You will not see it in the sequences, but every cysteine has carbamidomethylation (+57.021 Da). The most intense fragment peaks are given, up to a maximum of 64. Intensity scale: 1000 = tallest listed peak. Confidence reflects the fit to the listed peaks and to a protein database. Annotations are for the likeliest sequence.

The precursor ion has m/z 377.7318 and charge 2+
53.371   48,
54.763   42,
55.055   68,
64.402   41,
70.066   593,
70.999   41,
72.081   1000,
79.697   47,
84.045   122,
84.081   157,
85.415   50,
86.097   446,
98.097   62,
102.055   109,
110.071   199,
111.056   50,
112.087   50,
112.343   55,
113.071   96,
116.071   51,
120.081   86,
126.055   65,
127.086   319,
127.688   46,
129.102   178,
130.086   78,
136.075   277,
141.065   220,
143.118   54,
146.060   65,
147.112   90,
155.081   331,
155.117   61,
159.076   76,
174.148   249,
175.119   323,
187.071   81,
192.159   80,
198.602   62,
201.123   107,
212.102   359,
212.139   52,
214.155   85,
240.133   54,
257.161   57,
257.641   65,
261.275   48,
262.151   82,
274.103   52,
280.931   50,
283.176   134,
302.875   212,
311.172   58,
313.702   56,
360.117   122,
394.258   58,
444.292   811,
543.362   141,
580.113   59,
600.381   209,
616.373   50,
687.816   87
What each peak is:
175.119	y1+
444.292	y4+
543.362	y5+
600.381	y6+
155.081	b2+
212.102	b3+
311.172	b4+
257.161	y2-NH3+
70.066	a1+
127.086	a2+
283.176	a4+
72.081	Imm-V
86.097	Imm-L/I
112.087	Imm-R-NH3
Match: (+26)-AGGVGLVR
How sure: probable
Could also be: -
Calculated monoisotopic mass: 753.4497 Da; Error: -0.9 ppm; Matched intensity: 53%; Bond coverage: 4 of 7; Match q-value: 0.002; Protein: UPF0598 protein C8orf82 homolog (Q8VE95); Protein positions: 164-171; Observed mass: 753.449 Da

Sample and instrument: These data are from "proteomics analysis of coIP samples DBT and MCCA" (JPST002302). Taxon: Mus musculus. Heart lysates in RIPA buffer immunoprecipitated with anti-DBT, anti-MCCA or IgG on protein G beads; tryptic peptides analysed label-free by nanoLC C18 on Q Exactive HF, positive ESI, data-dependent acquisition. Experimental condition: treatment: IgG control pull-down. Digested with trypsin. Frag. method: HCD.